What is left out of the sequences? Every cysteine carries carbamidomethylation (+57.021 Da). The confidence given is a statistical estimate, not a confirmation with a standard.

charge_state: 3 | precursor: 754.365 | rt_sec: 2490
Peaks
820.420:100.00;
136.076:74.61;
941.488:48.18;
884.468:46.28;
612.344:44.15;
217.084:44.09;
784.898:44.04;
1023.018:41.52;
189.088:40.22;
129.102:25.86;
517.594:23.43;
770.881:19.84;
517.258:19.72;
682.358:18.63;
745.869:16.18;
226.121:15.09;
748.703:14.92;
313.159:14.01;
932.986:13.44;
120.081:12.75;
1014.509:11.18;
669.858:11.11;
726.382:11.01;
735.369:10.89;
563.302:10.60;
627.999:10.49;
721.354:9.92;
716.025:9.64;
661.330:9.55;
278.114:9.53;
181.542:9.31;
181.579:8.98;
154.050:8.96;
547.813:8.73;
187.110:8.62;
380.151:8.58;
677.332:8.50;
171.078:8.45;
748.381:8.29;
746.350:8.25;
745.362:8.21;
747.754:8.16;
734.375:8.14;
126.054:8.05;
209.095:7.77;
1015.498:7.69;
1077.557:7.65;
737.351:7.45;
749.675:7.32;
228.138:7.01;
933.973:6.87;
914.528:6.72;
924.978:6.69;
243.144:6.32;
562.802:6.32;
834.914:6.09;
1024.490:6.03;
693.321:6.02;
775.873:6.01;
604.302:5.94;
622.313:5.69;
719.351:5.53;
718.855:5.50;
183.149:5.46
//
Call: SEYNKATEDEYYRRPLQV
Confidence: good, 90%
Mods: none
Elemental formula: C99H149N27O34
Calculated mass: 2260.0760 Da
Explained intensity: 58%
Bond coverage: 9 of 17
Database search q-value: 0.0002
Source protein: Cystatin-S (CST4, P01036)
Protein positions: 53-70
Taxon: Homo sapiens
Observed mass: 2260.073 Da
Residues the ladder does not order: S1-E2, Y11-V18
Fragment matches: Imm-Y at 136.076, a2 at 189.088, b2 at 217.084, y2-H2O at 228.138, b3 at 380.151, y8(2+) at 547.813, y9(2+) at 612.344, y10-NH3(2+) at 661.330, y10(2+) at 669.858, b6 at 693.321, y11(2+) at 734.375, precursor-H2O(3+) at 748.381, precursor-NH3(3+) at 748.703, y12(2+) at 784.898, y13(2+) at 820.420, y14(2+) at 884.468, y7-NH3 at 914.528, y15-NH3(2+) at 932.986, y15(2+) at 941.488, y16-NH3(2+) at 1014.509, y16(2+) at 1023.018

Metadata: Taxon: Homo sapiens. The peptides went into the measurement without being digested by a protease. Instrument = Orbitrap Eclipse; fragmentation = HCD.